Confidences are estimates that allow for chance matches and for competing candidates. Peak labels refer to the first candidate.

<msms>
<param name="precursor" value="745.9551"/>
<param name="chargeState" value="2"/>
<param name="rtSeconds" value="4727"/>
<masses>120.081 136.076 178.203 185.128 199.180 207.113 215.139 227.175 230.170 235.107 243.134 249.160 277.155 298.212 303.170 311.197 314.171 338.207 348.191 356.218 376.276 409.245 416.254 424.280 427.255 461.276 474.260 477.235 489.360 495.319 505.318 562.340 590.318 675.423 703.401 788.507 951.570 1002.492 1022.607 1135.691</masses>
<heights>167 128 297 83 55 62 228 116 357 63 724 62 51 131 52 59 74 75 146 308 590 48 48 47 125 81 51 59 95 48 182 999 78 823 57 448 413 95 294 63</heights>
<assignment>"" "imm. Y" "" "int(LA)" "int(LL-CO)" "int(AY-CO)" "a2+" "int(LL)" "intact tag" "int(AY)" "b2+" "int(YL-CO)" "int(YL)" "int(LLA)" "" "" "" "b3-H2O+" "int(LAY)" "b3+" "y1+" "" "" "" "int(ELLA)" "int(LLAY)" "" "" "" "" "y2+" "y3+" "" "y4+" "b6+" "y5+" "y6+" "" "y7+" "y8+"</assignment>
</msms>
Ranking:
  LELLAYLLGEK[TMT6plex] (confident)
Calculated monoisotopic mass: 1489.8959 Da
Share of listed intensity explained: 85%
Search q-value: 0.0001
From protein: Glutathione S-transferase kappa 1 (Gstk1, Q9DCM2)
Protein's organism: Mus musculus
Neutral mass: 1489.896 Da
Residues whose order the peaks leave open: L1-E2

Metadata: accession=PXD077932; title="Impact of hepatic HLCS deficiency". The sample material stems from Mus musculus. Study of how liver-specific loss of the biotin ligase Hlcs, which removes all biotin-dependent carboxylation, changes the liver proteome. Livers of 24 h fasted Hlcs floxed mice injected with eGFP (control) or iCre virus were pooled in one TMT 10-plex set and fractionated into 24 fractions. The sample: run type: fraction series; material: liver; genotype: Hlcs floxed; time: 24 h fasted; tmt mix: eGFP-injected control and iCre-injected Hlcs liver knockout; fraction: 11. Proteins were proteolysed with trypsin. Note that the data were acquired on Orbitrap Fusion Lumos with HCD fragmentation.